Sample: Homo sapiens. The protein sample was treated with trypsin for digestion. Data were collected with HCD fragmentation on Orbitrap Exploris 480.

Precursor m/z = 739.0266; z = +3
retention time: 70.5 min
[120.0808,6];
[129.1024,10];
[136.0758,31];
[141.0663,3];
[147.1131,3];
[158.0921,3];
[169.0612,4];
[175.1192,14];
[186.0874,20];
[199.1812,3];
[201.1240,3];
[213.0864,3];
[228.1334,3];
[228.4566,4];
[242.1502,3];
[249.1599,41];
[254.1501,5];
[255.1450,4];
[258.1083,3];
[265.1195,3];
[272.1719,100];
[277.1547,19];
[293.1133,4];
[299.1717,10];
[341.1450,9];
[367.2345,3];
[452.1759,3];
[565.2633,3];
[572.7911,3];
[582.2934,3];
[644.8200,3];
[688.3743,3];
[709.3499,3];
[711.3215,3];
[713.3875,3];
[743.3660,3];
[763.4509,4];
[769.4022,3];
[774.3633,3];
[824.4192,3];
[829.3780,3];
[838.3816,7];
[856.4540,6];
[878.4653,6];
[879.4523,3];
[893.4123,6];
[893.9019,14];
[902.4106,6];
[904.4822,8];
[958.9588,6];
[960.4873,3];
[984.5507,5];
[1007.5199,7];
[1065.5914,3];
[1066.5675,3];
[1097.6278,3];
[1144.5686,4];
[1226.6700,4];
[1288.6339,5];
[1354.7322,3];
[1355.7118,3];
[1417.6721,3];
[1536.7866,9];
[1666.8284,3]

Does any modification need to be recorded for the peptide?
No, none.

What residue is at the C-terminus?
Residue: arginine (R).

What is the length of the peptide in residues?
19 residues in total.

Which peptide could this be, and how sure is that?
ANLLQEEEGSHEDFSQLLR
Certainty: very high

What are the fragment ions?
imm F at 120.0808, a2 at 158.0921, b2-17 at 169.0612, y1 at 175.1192, b2 at 186.0874, b3 at 299.1717, y9(2+) at 572.7911, y11(2+) at 644.8200, y12(2+) at 709.3499, y6 at 763.4509, y14-18(2+) at 829.3780, y14(2+) at 838.3816, y7 at 878.4653, y15-18(2+) at 893.4123, y15-17(2+) at 893.9019, y15(2+) at 902.4106, y16(2+) at 958.9588, y8 at 1007.5199, y9 at 1144.5686, y11 at 1288.6339, y12 at 1417.6721
Probable second peptide in the scan: LYEPDQLQELKIENLDPR [z=3] - y2 at 272.1719, b2 at 277.1547, y6 at 743.3660, y7 at 856.4540, y8 at 984.5507, y9 at 1097.6278, y10 at 1226.6700, y11 at 1354.7322